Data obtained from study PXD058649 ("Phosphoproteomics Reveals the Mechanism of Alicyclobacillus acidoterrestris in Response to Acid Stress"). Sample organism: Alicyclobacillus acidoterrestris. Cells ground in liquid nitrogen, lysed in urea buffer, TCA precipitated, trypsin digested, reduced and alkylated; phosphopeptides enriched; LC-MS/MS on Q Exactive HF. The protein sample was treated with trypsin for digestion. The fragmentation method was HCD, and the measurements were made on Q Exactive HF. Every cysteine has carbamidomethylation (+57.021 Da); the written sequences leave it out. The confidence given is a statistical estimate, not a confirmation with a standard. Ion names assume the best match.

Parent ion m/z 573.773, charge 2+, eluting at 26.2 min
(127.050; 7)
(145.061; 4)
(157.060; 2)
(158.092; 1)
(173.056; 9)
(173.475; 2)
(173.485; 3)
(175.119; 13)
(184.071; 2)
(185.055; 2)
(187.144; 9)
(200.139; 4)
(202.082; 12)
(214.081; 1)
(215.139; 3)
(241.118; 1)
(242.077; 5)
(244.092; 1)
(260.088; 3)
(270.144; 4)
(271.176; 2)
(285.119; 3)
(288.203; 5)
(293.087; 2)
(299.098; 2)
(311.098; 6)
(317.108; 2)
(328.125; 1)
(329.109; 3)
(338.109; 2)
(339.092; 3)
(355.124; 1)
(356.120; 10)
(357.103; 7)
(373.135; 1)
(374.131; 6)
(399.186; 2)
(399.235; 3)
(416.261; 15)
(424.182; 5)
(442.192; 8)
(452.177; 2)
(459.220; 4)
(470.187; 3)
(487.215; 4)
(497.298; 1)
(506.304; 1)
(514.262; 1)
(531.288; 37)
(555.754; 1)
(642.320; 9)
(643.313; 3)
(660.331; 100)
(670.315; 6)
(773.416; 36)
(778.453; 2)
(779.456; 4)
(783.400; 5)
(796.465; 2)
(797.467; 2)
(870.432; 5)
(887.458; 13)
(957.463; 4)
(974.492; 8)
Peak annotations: 175.12 is y1, 288.20 is y2, 416.26 is y3, 531.29 is y4, 660.33 is y5, 773.42 is y6, 887.46 is y7, 974.49 is y8, 173.06 is b2, 260.09 is b3, 374.13 is b4, 487.22 is b5, 158.09 is y1-NH3, 271.18 is y2-NH3, 399.24 is y3-NH3, 514.26 is y4-NH3, 642.32 is y5-H2O, 870.43 is y7-NH3, 957.46 is y8-NH3, 242.08 is b3-H2O, 356.12 is b4-H2O, 357.10 is b4-NH3, 470.19 is b5-NH3, 145.06 is a2, 459.22 is a5, 184.07 is int. SN-H2O, 202.08 is int. SN, 244.09 is int. DQ, 299.10 is int. DSN-H2O, 317.11 is int. DSN, 355.12 is int. EDQ-H2O, 373.14 is int. EDQ
Rank 1: GDSNIEDQIR 99%
Formula: C45H75N15O20
Calculated monoisotopic mass: 1145.5313 Da
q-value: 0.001
Observed mass: 1145.531 Da
Order taken from the database: G1-D2